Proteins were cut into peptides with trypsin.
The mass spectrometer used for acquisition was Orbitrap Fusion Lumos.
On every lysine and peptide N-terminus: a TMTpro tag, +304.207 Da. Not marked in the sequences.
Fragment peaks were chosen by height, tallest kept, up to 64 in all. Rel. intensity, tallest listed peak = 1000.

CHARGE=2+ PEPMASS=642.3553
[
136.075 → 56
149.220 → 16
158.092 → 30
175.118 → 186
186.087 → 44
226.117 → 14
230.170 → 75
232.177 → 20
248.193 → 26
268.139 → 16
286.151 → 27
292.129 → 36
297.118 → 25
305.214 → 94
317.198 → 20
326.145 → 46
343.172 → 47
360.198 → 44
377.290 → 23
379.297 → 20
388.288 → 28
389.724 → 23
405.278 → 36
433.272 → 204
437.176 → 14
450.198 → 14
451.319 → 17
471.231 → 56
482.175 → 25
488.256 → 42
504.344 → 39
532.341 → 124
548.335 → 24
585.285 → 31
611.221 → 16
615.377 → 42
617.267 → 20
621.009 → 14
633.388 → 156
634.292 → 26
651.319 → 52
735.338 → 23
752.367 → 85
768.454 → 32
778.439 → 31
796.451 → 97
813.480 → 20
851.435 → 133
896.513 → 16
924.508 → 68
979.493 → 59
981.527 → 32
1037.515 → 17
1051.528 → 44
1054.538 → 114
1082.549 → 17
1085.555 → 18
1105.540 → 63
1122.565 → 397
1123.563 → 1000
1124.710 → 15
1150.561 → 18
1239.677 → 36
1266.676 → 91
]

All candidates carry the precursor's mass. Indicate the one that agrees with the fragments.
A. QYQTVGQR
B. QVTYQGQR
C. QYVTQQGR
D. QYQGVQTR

QVTYQGQR (B). Matched b and y ions stand at 6 for A, 12 for B, 7 for C and 3 for D.

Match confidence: 0.99
Peak annotations: Y immonium (136.075) | y1-NH3 (158.092) | y1 (175.118) | y2-NH3 (286.151) | tag ion (305.214) | y3-NH3 (343.172) | y3 (360.198) | a1 (405.278) | b1 (433.272) | internal TYQG (450.198) | y4-NH3 (471.231) | y4 (488.256) | a2 (504.344) | b2 (532.341) | b3-H2O (615.377) | b3 (633.388) | y5-NH3 (634.292) | y5 (651.319) | y6-NH3 (735.338) | y6 (752.367) | a4 (768.454) | b4-H2O (778.439) | b4 (796.451) | y7 (851.435) | a5 (896.513) | b5 (924.508) | b6 (981.527)